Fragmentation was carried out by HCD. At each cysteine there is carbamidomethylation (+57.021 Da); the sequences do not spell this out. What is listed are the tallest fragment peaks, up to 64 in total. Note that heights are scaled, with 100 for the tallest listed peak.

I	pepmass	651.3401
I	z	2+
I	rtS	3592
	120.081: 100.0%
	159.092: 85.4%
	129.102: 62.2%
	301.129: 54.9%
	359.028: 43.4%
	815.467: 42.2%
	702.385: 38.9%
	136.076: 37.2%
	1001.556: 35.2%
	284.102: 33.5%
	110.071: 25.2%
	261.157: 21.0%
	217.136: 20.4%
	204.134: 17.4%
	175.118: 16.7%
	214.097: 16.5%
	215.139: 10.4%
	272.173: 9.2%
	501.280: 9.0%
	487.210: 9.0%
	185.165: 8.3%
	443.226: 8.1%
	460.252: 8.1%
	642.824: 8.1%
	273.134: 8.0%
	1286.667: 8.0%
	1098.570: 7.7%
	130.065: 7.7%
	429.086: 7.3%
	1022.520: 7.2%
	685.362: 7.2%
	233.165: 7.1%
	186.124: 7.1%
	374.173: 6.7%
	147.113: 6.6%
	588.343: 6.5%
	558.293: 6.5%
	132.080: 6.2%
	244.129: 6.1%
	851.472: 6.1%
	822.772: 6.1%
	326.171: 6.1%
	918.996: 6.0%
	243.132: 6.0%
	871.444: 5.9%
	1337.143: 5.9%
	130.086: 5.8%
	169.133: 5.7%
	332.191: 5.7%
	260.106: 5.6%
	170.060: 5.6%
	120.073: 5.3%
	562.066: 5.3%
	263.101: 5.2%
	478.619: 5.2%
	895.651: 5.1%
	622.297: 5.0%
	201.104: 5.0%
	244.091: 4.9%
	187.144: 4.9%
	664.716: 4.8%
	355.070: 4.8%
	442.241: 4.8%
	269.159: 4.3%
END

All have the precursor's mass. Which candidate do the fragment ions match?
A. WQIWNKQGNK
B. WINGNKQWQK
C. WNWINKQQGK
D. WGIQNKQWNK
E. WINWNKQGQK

The answer is C.

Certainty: 99%
Identified fragments: 129.102 (y1-H2O) | 130.086 (y1-NH3) | 147.113 (y1) | 159.092 (Imm-W) | 186.124 (y2-H2O) | 204.134 (y2) | 273.134 (a2) | 284.102 (b2-NH3) | 301.129 (b2) | 332.191 (y3) | 442.241 (y4-H2O) | 443.226 (y4-NH3) | 460.252 (y4) | 487.210 (b3) | 501.280 (y8++) | 558.293 (y9++) | 588.343 (y5) | 642.824 (parent-NH3++) | 685.362 (y6-NH3) | 702.385 (y6) | 815.467 (y7) | 1001.556 (y8) | 1098.570 (y9-NH3)